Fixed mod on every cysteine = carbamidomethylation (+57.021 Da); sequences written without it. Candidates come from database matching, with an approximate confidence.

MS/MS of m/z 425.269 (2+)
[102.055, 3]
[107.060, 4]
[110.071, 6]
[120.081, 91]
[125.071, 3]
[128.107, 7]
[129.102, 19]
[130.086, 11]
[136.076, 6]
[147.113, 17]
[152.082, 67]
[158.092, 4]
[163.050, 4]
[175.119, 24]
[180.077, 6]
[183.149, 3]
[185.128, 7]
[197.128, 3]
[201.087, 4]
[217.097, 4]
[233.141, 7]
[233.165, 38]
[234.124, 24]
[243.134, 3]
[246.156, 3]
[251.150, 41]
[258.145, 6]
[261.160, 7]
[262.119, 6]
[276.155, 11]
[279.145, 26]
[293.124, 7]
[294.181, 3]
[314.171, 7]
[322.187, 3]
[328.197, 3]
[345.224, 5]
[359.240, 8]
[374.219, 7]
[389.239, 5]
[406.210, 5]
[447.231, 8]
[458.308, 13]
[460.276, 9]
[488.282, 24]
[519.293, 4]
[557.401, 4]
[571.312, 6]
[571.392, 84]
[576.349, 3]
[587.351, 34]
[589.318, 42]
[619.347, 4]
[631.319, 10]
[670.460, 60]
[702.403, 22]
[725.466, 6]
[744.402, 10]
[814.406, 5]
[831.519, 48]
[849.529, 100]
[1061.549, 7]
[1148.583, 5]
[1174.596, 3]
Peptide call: [Acetyl]-HVLLAVR
Match probability: 0.60
Annotated peaks:
110.07 H immonium
152.08 a1+
158.09 y1-NH3+
175.12 y1+
180.08 b1+
251.15 a2+
279.15 b2+
328.20 y3-NH3+
345.22 y3+
374.22 b3-H2O+
458.31 y4+
571.39 y5+
576.35 b5+
670.46 y6+
849.53 parent+

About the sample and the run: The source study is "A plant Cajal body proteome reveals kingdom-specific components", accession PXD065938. The sample material stems from Nicotiana benthamiana. Conditions of this sample: material: leaf nuclear fractions and isolated Cajal bodies; extract: fluorescence-activated sorted nuclei and particles, crosslink reversed; method: label-free, Orbitrap Exploris 480, top20 HCD; pooled peak list. The peptides come from proteins digested with trypsin. Processing: isotope clusters collapsed and converted to charge 1; other peaks left as measured.